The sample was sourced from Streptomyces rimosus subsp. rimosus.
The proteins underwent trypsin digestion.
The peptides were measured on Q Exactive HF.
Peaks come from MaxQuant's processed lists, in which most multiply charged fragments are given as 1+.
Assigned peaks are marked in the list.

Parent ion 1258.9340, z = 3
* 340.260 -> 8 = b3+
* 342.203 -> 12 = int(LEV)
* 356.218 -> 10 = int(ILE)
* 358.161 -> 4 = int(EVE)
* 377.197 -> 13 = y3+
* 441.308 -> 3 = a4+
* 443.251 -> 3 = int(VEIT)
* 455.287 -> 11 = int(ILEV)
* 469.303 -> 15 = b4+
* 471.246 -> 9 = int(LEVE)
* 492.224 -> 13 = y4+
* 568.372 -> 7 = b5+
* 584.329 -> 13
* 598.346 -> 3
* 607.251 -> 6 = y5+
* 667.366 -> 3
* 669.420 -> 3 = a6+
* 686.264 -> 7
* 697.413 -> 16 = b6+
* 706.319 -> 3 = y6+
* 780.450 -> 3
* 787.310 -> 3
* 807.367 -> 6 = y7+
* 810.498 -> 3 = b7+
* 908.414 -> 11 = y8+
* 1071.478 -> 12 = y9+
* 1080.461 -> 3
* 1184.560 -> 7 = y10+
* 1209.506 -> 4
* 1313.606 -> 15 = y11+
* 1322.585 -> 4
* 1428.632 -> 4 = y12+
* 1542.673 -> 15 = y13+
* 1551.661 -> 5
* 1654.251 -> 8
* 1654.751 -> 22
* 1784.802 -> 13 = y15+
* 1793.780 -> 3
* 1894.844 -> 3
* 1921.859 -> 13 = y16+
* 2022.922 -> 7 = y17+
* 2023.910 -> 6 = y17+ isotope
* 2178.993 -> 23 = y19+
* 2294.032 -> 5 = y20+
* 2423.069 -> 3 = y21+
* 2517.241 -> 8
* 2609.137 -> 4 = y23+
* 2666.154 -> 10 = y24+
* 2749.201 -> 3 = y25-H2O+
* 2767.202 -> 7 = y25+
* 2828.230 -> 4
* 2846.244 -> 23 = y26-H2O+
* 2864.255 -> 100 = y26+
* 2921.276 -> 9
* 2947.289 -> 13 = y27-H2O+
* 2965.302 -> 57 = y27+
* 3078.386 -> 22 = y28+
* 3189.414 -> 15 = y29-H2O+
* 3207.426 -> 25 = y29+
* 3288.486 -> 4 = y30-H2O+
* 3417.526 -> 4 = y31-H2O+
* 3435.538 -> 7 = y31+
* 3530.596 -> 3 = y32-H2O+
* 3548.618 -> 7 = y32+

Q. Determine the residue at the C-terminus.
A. R, that is, arginine.

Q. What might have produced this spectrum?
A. IILEVEITPTGGEEDGVTHEINDELYTTVDDAMR
Probability: 99%